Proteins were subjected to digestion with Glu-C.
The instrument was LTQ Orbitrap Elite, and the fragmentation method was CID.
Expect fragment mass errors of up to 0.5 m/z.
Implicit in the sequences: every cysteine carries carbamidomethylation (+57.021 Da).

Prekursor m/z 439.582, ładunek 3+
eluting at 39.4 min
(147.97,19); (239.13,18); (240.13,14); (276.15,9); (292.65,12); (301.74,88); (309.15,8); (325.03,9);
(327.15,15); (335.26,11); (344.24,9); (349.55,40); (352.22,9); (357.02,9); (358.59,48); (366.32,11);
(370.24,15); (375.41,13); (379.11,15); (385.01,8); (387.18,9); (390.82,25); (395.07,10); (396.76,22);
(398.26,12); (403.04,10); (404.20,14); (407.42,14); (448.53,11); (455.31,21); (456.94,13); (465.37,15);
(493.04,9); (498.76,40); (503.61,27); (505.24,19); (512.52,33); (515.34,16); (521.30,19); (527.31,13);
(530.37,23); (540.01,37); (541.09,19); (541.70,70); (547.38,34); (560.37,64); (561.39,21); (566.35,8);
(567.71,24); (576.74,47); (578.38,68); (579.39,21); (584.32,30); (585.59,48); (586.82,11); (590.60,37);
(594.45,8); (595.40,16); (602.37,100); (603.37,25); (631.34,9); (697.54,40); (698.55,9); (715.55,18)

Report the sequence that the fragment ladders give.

Precursor at m/z 439.582 and 3+, hence neutral mass 1315.724 Da.

y series | from C-terminus | start H2O + H+ (19.018):
y1 147.97: +128.95 = E
y2 276.15: +128.18 = K/Q
y3 404.20: +128.05 = K/Q
y4 505.24: +101.04 = T
y5 602.37: +97.13 = P
End of the y ladder to MH+: 714.36 = a gap, not read here

b ladder (N-terminus first), start = proton (1.007):
b2 239.13: +238.12 = a gap that may be H + T (this step gives no order)
b3 352.22: +113.09 = L/I
b4 465.37: +113.15 = L/I
b5 578.38: +113.01 = L/I
b6 715.55: +137.17 = H

Reading, N- to C-terminus: [gap 238.12]LLLHPT(K/Q)(K/Q)E (unresolved stretches are given as masses). Read L as L or I.

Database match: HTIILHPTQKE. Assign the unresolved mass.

238.12 = HT (calculated 238.107)
Peptide mass: 1315.725 Da (calculated).

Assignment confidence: 99%
Assignments:
- y1, 147.97
- b2, 239.13
- y2, 276.15
- y5^2, 301.74
- b3, 352.22
- b6^2, 358.59
- y6^2, 370.24
- y3, 404.20
- b4, 465.37
- y4, 505.24
- b9^2, 521.30
- y9^2, 540.01
- b5, 578.38
- b5 M+1, 579.39
- b10^2, 585.59
- y10^2, 590.60
- y5, 602.37
- y5 M+1, 603.37
- b6, 715.55